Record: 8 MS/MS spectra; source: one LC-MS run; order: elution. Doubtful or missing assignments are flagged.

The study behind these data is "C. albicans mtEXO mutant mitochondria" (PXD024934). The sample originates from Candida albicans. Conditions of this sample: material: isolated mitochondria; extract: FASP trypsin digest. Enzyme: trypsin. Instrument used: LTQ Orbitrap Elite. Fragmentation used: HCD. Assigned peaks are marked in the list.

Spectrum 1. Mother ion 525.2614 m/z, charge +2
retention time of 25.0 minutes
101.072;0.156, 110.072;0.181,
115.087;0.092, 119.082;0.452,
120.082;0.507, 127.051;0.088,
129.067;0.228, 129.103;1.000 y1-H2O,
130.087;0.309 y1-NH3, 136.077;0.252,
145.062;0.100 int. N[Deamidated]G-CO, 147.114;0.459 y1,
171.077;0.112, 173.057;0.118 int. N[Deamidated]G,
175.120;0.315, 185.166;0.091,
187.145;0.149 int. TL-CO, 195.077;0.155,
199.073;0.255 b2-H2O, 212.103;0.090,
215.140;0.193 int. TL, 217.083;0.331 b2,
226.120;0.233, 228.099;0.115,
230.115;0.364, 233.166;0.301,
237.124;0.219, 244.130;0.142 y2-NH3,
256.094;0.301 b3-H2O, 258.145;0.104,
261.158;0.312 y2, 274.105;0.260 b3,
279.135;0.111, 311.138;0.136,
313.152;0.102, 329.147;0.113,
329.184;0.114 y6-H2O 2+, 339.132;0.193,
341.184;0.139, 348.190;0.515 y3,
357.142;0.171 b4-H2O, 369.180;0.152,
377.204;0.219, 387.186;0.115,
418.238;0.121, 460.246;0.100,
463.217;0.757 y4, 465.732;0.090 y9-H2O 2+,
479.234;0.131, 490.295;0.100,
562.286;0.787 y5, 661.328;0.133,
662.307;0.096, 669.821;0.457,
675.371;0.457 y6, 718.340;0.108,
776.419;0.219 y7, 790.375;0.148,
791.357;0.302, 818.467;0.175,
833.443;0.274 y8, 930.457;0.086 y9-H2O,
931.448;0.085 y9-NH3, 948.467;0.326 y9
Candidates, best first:
1) TN[Deamidated]GTLVDSNK (0.99)

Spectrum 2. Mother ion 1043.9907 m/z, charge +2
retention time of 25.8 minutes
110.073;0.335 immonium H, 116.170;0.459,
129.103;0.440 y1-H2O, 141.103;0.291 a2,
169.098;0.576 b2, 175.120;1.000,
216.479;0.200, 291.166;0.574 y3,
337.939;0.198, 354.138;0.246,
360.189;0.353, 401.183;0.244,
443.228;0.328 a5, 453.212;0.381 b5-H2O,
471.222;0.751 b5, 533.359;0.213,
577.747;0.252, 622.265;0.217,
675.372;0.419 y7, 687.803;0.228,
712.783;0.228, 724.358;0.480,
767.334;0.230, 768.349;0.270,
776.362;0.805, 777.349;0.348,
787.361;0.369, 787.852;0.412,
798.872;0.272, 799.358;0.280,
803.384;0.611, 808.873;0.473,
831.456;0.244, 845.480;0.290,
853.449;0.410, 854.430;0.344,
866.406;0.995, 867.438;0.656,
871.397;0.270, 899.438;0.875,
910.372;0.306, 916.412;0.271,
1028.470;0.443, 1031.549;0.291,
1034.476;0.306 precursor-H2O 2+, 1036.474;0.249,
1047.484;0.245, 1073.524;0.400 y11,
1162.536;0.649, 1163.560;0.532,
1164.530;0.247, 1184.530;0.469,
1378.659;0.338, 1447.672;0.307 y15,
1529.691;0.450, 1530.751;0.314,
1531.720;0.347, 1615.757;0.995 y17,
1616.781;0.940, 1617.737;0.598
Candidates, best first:
1) APSSQPAADSTHSSSPSSISGK as its M+1 isotope (0.90)

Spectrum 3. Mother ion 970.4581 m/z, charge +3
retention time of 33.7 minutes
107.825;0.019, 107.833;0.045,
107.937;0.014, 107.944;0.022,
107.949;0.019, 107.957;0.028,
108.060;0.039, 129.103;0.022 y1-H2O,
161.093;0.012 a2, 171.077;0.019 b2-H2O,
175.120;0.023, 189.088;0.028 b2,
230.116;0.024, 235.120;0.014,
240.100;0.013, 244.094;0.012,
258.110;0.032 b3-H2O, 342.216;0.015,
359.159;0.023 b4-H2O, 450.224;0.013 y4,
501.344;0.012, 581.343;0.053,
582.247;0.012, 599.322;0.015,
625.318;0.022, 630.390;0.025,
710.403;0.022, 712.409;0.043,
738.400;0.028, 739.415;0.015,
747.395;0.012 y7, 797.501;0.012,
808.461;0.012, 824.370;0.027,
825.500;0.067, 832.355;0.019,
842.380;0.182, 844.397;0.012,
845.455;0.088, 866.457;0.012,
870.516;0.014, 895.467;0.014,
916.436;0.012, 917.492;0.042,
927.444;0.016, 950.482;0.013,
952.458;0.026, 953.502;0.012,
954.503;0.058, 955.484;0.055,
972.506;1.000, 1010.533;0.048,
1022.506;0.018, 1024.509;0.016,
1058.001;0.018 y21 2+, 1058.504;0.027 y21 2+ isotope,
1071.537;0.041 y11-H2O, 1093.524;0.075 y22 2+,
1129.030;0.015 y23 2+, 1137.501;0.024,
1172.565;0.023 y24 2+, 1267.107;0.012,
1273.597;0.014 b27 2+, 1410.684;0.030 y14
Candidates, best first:
1) STSTSTSAATDTTNTAPSHSGPTPVTSSEK as its M+1 isotope (0.90)

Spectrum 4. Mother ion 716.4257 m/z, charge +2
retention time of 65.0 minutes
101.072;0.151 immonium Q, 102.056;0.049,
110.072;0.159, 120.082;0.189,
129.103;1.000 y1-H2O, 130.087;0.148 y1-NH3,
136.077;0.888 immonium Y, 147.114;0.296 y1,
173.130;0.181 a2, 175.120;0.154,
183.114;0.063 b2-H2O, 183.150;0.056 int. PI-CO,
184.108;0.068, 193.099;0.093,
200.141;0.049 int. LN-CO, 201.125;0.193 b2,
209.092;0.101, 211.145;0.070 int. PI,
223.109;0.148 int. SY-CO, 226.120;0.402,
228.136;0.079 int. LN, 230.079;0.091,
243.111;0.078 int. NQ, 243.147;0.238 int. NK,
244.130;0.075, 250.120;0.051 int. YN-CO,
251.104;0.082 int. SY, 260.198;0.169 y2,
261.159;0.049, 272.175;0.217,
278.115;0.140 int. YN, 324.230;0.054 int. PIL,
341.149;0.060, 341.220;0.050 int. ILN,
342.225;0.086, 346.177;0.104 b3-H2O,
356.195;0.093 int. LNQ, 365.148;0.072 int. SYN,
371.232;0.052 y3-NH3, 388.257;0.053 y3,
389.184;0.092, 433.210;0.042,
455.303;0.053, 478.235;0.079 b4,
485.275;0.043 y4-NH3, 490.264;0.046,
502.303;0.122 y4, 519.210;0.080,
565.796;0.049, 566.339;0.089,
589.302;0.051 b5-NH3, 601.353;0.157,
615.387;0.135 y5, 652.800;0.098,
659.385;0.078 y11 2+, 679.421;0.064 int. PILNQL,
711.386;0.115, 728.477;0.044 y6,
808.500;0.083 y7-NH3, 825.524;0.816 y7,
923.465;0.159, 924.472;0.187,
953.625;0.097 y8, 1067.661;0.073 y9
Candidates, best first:
1) LSYNKPILNQLK as its M+1 isotope (0.99)

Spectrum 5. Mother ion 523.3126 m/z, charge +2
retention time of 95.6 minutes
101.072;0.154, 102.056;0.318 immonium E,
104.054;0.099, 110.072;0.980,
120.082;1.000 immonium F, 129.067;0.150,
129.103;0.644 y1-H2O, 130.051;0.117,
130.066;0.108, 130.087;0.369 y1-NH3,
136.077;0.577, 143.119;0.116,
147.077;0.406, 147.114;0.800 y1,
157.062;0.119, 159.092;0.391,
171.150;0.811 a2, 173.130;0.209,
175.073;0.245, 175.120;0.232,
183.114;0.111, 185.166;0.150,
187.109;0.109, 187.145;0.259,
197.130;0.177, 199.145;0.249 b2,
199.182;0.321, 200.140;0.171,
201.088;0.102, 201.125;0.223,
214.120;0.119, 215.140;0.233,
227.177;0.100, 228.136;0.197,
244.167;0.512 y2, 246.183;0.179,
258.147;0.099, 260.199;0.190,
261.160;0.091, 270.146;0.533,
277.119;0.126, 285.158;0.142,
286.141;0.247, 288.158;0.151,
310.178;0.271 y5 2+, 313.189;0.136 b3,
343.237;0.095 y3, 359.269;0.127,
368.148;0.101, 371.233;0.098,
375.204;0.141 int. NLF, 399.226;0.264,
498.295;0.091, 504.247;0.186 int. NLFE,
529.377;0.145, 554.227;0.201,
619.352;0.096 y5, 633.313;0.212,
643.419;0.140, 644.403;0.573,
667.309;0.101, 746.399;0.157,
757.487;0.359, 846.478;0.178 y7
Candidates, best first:
1) VVNLFEVPK as its M+1 isotope (0.99)

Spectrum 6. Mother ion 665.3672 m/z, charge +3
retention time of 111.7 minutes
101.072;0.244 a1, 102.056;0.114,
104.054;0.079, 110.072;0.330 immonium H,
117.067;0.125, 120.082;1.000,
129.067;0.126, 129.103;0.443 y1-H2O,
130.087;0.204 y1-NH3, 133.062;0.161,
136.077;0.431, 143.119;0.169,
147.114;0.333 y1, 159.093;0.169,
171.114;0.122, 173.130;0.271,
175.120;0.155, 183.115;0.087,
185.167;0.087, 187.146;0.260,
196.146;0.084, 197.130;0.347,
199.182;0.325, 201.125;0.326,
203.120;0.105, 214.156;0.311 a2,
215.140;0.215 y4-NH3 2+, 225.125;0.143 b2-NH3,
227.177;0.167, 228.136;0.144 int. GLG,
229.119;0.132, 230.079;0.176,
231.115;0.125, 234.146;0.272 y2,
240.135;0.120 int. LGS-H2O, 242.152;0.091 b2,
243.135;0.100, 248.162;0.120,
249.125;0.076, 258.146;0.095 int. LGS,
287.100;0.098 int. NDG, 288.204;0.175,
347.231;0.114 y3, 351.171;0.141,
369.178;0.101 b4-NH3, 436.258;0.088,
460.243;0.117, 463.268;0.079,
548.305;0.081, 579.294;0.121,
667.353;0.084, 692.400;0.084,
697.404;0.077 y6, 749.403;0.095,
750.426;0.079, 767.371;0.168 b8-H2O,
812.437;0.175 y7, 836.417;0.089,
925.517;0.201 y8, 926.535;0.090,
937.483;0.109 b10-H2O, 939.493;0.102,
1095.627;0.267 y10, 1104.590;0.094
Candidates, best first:
1) QLGSINDGLGLLDNHVISK as its M+1 isotope (0.90)

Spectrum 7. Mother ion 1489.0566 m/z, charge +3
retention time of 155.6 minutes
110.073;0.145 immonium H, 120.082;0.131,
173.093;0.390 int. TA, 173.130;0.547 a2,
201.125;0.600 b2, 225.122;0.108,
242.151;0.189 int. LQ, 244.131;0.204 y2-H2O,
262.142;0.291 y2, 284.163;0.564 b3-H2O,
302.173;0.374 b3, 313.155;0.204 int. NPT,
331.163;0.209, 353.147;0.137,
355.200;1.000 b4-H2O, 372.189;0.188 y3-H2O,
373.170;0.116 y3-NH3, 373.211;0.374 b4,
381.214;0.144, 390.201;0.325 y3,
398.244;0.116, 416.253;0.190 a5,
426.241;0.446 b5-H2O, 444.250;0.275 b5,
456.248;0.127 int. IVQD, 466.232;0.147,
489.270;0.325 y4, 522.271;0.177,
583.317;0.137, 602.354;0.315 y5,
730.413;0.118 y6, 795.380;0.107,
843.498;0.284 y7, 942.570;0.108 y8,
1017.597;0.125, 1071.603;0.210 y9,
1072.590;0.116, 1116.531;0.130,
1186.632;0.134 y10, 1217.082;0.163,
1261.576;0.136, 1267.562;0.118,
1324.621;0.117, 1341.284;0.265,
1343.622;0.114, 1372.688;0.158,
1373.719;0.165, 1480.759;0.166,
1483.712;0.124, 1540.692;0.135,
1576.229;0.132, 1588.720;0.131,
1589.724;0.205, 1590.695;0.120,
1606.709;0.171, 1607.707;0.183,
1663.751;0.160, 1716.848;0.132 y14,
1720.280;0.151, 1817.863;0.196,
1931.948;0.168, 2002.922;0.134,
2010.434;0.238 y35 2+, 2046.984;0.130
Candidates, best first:
1) SLTAAPEGSIVLLHAC[Carbamidomethyl]C[Carbamidomethyl]HNPTGMDLTSEQWDEVLQIVQDK as its M+2 isotope (0.65)
2) SLTAAPEGSIVLLHAC[Carbamidomethyl]C[Carbamidomethyl]HN[Deamidated]PTGMDLTSEQWDEVLQIVQDK as its M+1 isotope (0.20)
3) SLTAAPEGSIVLLHAC[Carbamidomethyl]C[Carbamidomethyl]HNPTGMDLTSEQ[Deamidated]WDEVLQIVQDK as its M+1 isotope (0.05)
Either deamidation, or the instrument picked a heavier isotope.

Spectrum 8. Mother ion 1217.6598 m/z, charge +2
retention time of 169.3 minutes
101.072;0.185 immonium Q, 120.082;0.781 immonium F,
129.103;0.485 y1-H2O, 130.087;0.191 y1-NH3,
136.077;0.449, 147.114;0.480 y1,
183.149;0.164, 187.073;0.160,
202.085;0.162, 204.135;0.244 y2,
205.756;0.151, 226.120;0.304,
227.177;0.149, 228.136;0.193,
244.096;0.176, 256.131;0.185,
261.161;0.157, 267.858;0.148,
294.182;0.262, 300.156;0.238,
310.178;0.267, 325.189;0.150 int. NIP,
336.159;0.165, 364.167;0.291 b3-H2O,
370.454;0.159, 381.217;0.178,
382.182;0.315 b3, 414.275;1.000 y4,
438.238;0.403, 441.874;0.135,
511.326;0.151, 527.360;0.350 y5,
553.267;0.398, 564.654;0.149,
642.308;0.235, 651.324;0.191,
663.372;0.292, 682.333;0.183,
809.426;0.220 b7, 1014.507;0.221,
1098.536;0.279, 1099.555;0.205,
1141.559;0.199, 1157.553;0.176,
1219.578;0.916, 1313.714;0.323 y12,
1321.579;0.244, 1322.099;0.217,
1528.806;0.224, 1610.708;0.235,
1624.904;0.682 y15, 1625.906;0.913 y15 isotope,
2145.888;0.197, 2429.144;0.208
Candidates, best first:
1) FSFLSNIPTLSQDISQQIPIGK as its M+1 isotope (0.90)